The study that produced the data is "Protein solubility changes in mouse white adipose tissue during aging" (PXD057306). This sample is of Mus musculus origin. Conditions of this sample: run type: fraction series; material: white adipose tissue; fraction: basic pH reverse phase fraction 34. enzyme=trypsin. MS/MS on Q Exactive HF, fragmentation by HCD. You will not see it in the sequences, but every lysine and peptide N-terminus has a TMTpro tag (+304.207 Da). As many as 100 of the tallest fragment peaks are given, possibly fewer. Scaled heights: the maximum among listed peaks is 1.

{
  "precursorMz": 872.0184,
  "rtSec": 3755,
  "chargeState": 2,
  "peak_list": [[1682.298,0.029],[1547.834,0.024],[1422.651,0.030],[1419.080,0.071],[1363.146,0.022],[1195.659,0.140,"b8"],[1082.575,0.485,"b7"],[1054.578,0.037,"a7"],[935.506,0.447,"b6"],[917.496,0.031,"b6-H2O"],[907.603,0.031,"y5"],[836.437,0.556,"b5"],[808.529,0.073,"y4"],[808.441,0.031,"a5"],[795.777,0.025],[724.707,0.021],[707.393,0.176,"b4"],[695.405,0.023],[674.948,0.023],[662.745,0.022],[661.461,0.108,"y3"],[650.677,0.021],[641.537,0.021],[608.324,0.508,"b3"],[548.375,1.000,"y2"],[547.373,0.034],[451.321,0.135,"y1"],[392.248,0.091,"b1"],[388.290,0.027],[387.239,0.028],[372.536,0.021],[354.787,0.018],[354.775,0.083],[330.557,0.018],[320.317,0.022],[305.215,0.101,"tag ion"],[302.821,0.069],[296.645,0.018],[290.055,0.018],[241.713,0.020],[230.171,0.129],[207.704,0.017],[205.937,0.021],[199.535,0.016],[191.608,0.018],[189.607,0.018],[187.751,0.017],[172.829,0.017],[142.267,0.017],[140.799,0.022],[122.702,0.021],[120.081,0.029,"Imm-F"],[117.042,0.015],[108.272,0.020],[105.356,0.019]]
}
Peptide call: STDVEVFLPK (almost certain)
Mods: only the fixed ones; Formula: C68[13C]14H133N13[15N]4O23; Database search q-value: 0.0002; Organism: Mus musculus